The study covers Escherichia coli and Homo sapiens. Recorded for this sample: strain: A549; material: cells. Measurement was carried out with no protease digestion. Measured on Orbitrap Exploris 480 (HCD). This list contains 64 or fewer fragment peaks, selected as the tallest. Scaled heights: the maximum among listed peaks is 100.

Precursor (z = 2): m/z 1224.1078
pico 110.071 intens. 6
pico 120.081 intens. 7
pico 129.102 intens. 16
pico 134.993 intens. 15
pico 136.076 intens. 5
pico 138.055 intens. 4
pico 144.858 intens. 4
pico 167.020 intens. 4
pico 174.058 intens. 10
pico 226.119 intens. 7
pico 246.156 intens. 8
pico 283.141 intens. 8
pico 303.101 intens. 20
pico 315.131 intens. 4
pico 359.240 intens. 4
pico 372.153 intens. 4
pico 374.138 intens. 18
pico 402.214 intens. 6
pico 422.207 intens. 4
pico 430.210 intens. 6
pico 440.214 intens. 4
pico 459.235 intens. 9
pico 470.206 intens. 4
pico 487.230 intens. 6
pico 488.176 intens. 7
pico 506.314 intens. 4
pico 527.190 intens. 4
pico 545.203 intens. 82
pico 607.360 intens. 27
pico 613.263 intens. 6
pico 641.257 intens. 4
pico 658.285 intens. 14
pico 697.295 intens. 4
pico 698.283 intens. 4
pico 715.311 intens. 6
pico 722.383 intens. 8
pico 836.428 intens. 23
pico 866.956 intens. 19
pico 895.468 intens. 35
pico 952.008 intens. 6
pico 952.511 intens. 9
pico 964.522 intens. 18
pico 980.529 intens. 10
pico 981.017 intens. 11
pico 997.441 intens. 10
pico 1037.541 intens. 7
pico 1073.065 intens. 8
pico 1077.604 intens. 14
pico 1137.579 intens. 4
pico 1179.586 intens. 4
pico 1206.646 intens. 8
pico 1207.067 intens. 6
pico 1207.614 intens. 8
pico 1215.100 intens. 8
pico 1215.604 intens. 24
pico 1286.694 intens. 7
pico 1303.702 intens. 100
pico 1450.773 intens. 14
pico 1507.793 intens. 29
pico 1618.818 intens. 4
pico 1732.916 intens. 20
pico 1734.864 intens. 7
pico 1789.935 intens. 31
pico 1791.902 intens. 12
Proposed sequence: (ac)-MEANGLGPQGFPELKNDTFLRA
Match confidence: 99%
Close rivals: none
Modifications: acetylation on the N-terminus | Chemical formula: C108H167N29O34S | Calculated mass: 2446.1951 Da | Explained intensity: 82% | Bond coverage: 20 of 21 | Protein match: Uroporphyrinogen decarboxylase (UROD, P06132) | Protein's organism: Homo sapiens | Order taken from the database: P8-Q9
What each peak is:
pico 110.071 intens. 6 "unassigned"
pico 120.081 intens. 7 "Imm-F"
pico 129.102 intens. 16 "unassigned"
pico 134.993 intens. 15 "unassigned"
pico 136.076 intens. 5 "unassigned"
pico 138.055 intens. 4 "unassigned"
pico 144.858 intens. 4 "unassigned"
pico 167.020 intens. 4 "unassigned"
pico 174.058 intens. 10 "b1"
pico 226.119 intens. 7 "internal PQ"
pico 246.156 intens. 8 "y2"
pico 283.141 intens. 8 "internal GPQ"
pico 303.101 intens. 20 "b2"
pico 315.131 intens. 4 "internal EAN"
pico 359.240 intens. 4 "y3"
pico 372.153 intens. 4 "internal EANG"
pico 374.138 intens. 18 "b3"
pico 402.214 intens. 6 "unassigned"
pico 422.207 intens. 4 "unassigned"
pico 430.210 intens. 6 "internal PQGF"
pico 440.214 intens. 4 "unassigned"
pico 459.235 intens. 9 "unassigned"
pico 470.206 intens. 4 "unassigned"
pico 487.230 intens. 6 "unassigned"
pico 488.176 intens. 7 "b4"
pico 506.314 intens. 4 "y4"
pico 527.190 intens. 4 "b5-18"
pico 545.203 intens. 82 "b5"
pico 607.360 intens. 27 "y5"
pico 613.263 intens. 6 "unassigned"
pico 641.257 intens. 4 "b6-17"
pico 658.285 intens. 14 "b6"
pico 697.295 intens. 4 "b7-18"
pico 698.283 intens. 4 "b7-17"
pico 715.311 intens. 6 "b7"
pico 722.383 intens. 8 "y6"
pico 836.428 intens. 23 "y7"
pico 866.956 intens. 19 "y15^2"
pico 895.468 intens. 35 "y16^2"
pico 952.008 intens. 6 "y17^2"
pico 952.511 intens. 9 "y17^2 isotope"
pico 964.522 intens. 18 "y8"
pico 980.529 intens. 10 "y18^2"
pico 981.017 intens. 11 "unassigned"
pico 997.441 intens. 10 "b10"
pico 1037.541 intens. 7 "y19^2"
pico 1073.065 intens. 8 "y20^2"
pico 1077.604 intens. 14 "y9"
pico 1137.579 intens. 4 "y21^2"
pico 1179.586 intens. 4 "b21^2"
pico 1206.646 intens. 8 "y10"
pico 1207.067 intens. 6 "unassigned"
pico 1207.614 intens. 8 "unassigned"
pico 1215.100 intens. 8 "p-18^2"
pico 1215.604 intens. 24 "p-17^2"
pico 1286.694 intens. 7 "unassigned"
pico 1303.702 intens. 100 "y11"
pico 1450.773 intens. 14 "y12"
pico 1507.793 intens. 29 "y13"
pico 1618.818 intens. 4 "y14-17"
pico 1732.916 intens. 20 "y15"
pico 1734.864 intens. 7 "unassigned"
pico 1789.935 intens. 31 "y16"
pico 1791.902 intens. 12 "unassigned"